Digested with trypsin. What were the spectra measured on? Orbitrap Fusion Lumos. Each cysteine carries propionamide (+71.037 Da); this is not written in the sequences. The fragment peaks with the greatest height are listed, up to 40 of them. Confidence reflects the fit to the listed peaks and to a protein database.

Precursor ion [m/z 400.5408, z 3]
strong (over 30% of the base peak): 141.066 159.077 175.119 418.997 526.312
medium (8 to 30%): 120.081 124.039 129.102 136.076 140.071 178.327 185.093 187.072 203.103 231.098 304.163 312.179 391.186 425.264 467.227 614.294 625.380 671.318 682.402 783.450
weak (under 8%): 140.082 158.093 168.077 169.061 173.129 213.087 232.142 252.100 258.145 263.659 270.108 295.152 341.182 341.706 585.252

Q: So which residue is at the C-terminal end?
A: Arginine, i.e. R.

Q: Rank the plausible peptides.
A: GETETGVTLHR (99%)

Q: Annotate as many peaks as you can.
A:
  158.093 y1-NH3+
  159.077 a2+
  169.061 b2-H2O+
  175.119 y1+
  187.072 b2+
  203.103 internal ET-CO
  213.087 internal ET-H2O
  231.098 internal ET
  258.145 internal TGV
  263.659 y4++
  270.108 b3-H2O+
  295.152 y2-NH3+
  312.179 y2+
  341.706 y6++
  425.264 y3+
  526.312 y4+
  625.380 y5+
  682.402 y6+
  783.450 y7+

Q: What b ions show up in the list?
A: b2.

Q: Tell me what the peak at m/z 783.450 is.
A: Ion y7+ is the peak at m/z 783.450: the last 7 residues (TGVTLHR), charge 1+.

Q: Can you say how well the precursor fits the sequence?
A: Using the theoretical m/z of 400.5387, one obtains an error of +5.3 ppm.